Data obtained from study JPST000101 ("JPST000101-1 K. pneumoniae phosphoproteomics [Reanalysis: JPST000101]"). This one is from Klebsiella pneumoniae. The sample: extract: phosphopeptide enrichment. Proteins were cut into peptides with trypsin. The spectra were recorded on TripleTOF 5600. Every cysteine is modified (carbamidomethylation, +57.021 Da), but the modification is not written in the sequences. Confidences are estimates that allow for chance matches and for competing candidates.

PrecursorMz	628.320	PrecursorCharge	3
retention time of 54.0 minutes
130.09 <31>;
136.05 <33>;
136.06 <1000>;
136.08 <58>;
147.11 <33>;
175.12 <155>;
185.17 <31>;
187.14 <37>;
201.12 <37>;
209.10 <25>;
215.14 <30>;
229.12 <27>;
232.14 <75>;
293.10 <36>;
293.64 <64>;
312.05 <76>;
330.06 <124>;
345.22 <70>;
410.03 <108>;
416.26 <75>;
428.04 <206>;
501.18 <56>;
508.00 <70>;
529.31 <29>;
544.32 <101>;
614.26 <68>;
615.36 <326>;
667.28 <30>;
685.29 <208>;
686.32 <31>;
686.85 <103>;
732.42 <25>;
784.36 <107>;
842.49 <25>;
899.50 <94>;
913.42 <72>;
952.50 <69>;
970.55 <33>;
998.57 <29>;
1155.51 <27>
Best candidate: HTM(+15.99)DIAVEAGNLAQAIGR [very strong, 99%]
Mods: oxidation on M3
Molecular formula: C78H131N25O27S
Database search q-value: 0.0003
Neutral mass: 1881.938 Da
Explained peaks:
175.12 → y1
232.14 → y2
345.22 → y3
416.26 → y4
544.32 → y5
615.36 → y6
842.49 → y8
899.50 → y9
970.55 → y10
501.18 → b4
614.26 → b5
685.29 → b6
784.36 → b7
913.42 → b8
1155.51 → b11
667.28 → b6-H2O